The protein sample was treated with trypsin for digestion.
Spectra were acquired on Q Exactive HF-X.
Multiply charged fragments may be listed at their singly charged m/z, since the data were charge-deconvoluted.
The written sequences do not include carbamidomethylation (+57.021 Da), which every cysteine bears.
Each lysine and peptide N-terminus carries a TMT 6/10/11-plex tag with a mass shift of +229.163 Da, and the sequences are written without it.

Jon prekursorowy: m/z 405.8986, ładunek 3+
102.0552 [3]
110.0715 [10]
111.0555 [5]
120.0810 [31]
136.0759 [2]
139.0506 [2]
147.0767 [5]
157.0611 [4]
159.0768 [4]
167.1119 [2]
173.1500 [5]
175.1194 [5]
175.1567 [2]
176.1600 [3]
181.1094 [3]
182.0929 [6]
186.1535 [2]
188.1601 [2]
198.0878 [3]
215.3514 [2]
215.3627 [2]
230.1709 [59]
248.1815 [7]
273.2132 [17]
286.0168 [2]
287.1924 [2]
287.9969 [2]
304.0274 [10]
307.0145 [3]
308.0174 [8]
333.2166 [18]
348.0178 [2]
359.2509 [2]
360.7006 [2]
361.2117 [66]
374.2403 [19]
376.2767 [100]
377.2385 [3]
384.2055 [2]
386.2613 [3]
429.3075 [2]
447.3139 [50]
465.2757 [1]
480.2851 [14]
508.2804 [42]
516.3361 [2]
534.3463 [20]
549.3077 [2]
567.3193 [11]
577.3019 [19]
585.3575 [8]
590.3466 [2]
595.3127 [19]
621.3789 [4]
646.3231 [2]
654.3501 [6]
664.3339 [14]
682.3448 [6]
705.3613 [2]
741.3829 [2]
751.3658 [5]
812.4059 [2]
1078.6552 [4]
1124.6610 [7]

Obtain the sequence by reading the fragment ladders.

The precursor at m/z 405.8986 with charge 3+ has a neutral mass of 1214.674 Da.

Here is the y series, read from the C-terminus and starting from water plus a proton (19.018):
y1 376.2767: +357.2589 = K(+229.16)
y2 447.3139: +71.0372 = A
y3 534.3463: +87.0324 = S
y4 621.3789: +87.0326 = S
Step from the last y ion to MH+: 594.30 = a stretch of undetermined residues

Starting from a proton (1.007), the b series reads from the N-terminus:
b1 361.2117: +360.2044 = M with the terminal +229.16
b2 508.2804: +147.0687 = F
b3 595.3127: +87.0323 = S
b4 682.3448: +87.0321 = S
Remaining mass between the last b ion and MH+ - H2O: 515.33 = a stretch of undetermined residues

Peptide: MFSSSAK | calculated mass: 1214.673 Da.

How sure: confident
What each peak is: y(1) 376.2767; y(2) 447.3139; y(3) 534.3463; y(4) 621.3789; b(1) 361.2117; b(2) 508.2804; b(3) 595.3127; b(4) 682.3448; y(1)-NH3 359.2509; y(3)-H2O 516.3361; b(3)-H2O 577.3019; b(4)-H2O 664.3339; b(5)-H2O 751.3658; a(1) 333.2166; a(2) 480.2851; a(3) 567.3193; a(4) 654.3501; internal SA 159.0768; immonium F 120.0810; whole tag 230.1709